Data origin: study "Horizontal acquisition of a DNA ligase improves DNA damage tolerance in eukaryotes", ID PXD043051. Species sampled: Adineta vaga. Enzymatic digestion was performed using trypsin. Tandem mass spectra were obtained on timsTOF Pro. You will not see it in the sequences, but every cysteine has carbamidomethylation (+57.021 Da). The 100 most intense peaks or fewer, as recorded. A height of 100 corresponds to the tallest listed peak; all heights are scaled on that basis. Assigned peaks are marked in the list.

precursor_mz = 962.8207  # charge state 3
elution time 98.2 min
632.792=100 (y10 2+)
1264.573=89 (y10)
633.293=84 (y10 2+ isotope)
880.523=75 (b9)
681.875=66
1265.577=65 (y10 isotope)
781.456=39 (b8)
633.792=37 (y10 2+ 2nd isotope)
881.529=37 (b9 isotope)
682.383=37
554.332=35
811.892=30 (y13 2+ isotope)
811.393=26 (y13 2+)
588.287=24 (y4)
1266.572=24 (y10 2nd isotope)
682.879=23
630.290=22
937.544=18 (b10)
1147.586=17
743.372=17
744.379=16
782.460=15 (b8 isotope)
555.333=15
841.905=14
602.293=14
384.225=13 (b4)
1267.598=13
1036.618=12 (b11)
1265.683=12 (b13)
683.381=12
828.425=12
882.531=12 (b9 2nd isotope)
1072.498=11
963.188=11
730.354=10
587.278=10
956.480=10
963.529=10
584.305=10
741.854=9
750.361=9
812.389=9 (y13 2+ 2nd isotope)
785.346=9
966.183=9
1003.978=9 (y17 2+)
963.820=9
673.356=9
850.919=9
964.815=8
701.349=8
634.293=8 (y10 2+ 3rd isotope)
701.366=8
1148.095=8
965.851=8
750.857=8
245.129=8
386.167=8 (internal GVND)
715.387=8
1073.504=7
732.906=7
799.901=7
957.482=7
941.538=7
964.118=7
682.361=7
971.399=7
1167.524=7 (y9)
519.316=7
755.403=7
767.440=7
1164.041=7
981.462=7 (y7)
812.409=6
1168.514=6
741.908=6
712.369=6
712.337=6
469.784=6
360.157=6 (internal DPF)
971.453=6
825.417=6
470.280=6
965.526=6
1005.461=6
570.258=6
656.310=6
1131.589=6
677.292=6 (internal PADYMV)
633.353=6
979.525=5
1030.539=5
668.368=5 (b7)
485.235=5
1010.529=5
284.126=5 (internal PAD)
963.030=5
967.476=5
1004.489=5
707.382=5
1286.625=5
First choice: ALAQGVQIVGVNDPFIPADYMVYMFK (99%)
Elemental formula: C135H204N30O36S2 | Calculated mass: 2885.4496 Da | Intensity explained: 52% | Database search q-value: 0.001 | Measured neutral mass: 2885.440 Da